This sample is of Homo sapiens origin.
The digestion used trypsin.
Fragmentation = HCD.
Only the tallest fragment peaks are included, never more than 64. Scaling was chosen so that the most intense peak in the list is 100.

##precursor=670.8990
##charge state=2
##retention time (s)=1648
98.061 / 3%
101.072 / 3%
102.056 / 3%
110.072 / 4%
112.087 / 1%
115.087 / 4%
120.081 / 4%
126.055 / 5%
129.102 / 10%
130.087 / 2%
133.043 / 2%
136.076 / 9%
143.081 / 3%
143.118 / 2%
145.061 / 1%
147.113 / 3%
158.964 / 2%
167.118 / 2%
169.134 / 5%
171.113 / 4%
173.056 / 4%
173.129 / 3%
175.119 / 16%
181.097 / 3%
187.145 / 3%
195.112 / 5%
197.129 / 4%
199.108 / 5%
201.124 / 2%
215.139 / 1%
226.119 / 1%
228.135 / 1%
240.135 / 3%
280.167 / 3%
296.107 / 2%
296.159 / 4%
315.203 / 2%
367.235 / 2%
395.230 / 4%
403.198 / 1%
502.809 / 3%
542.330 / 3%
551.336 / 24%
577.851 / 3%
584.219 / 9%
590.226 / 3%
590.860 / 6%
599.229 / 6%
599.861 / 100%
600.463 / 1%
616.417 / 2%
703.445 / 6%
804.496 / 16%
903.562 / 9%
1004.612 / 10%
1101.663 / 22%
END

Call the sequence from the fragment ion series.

In neutral form, the 2+ precursor at m/z 670.8990 has a mass of 1339.783 Da.

y ions read from the C-terminal end; the starting point is water plus a proton (19.018):
y1 175.119: +156.101 = R
y? 616.417: +441.298 = an unresolved gap
y? 703.445: +87.028 = S
y? 804.496: +101.051 = T
y? 903.562: +99.066 = V
y? 1004.612: +101.050 = T
y? 1101.663: +97.051 = P
Difference between MH+ and the last y ion: 239.13 = an unresolved gap

b series, read from the N-terminus, beginning at a proton (1.007):
b? 143.081: +142.074 = a mass that would fit A + A
b? 240.135: +97.054 = P

Combined: {142.074}PPTVTS{441.298}R. These steps give only the mass of each gap.

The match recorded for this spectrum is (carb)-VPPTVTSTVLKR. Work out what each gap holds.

(carb)-V accounts for the 142.074 gap (calc. 142.074).
TVLK accounts for the 441.298 gap (calc. 441.295).
The peptide's calculated mass is 1339.782 Da.

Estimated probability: 99%
Ion assignments: 112.087 [R-NH3 immonium], 115.087 [a1], 143.081 [b1], 167.118 [internal PP-CO], 171.113 [internal PT-CO], 173.129 [internal TV-CO], 175.119 [y1], 181.097 [internal PT-H2O], 195.112 [internal PP], 199.108 [internal PT], 201.124 [internal TV], 240.135 [b2], 296.159 [internal PPT], 395.230 [internal PPTV], 502.809 [y9²⁺], 542.330 [y10-H2O²⁺], 551.336 [y10²⁺], 590.860 [y11-H2O²⁺], 599.861 [y11²⁺], 616.417 [y5], 703.445 [y6], 804.496 [y7], 903.562 [y8], 1004.612 [y9], 1101.663 [y10]